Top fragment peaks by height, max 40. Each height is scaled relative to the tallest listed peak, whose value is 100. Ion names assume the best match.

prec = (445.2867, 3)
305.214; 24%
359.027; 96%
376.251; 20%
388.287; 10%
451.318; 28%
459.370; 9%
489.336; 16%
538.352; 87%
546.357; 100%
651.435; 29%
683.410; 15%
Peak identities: 451.318 = y1+, 538.352 = y2+, 651.435 = y3+, 376.251 = b1+, 489.336 = b2+, 546.357 = b3+, 683.410 = b4+, 305.214 = cleaved tag
Leading candidate: [TMTpro]-AIGHLSK[TMTpro]
Conf.: secure, 99%
Chemical formula: C48[13C]14H106N12[15N]4O15
Precursor mass error: +0.6 ppm
Explained intensity: 73%
Organism: Homo sapiens
Stretches of unproven order: none

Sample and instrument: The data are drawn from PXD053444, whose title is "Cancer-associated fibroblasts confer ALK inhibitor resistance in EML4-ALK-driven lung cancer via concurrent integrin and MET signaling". Biological source: Homo sapiens. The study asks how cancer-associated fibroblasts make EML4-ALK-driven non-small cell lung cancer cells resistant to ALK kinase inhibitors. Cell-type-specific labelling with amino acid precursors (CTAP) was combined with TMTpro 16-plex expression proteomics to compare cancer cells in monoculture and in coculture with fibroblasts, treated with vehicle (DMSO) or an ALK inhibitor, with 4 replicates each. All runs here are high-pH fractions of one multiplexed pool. Urea lysis, reduction/alkylation, Lys-C digestion, TMTpro 16-plex labelling, pooling, high-pH reversed-phase fractionation into 24 concatenated fractions; nanoLC C18 120-min gradient, Q Exactive HF-X, top-20 DDA. Sample details: run type: fraction series; extract: whole proteome (no phospho-enrichment); tmt channels: vehicle (DMSO) or ALK inhibitor (AL1), monoculture or coculture with fibroblasts, 4 replicates each; fraction: 22.